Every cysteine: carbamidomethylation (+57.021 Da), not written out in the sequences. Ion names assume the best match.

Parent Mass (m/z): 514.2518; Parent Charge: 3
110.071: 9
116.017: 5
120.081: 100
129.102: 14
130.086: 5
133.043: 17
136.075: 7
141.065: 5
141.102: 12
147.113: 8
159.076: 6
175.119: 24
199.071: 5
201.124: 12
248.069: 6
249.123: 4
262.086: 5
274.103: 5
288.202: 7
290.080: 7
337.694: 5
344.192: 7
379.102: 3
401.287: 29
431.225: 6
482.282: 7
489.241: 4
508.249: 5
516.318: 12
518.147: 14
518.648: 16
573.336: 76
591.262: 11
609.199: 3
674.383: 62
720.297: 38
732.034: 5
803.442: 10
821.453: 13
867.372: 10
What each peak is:
* 175.119 = y(1) +R
* 288.202 = y(2) +L
* 401.287 = y(3) +I
* 516.318 = y(4) +D
* 573.336 = y(5) +G
* 674.383 = y(6) +T
* 337.694 = y(6)^2+
* 821.453 = y(7) +F
* 344.192 = b(2) +K[+114.0429]T
* 431.225 = b(3) +S
* 591.262 = b(4) +C
* 720.297 = b(5) +E
* 867.372 = b(6) +F
* 803.442 = y(7)-H2O
* 508.249 = precursor-H2O^3+
* 141.065 = internal TG-H2O
* 159.076 = internal TG
* 248.069 = internal SC
* 249.123 = internal FT
* 262.086 = internal CE-CO
* 274.103 = internal TGD
* 290.080 = internal CE
* 120.081 = immonium F
* 133.043 = immonium C(cam)
Ranked matches:
- K[+114.0429]TSCEFTGDILR (99%)
Mods: a diglycine remnant of ubiquitin on K1; Elemental formula: C64H105N19O23S; Precursor error: -1.0 ppm; Bond coverage: 10 of 11; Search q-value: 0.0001; Protein's organism: Mus musculus; Precursor neutral mass: 1539.734 Da; Order taken from the database: K1-T2

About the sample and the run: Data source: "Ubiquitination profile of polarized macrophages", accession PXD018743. The sample derives from Mus musculus. Experimental condition: material: macrophages; treatment: lipopolysaccharide; extract: K-ε-GG ubiquitin remnant peptide enrichment. Digested with trypsin. Setup: Q Exactive, HCD.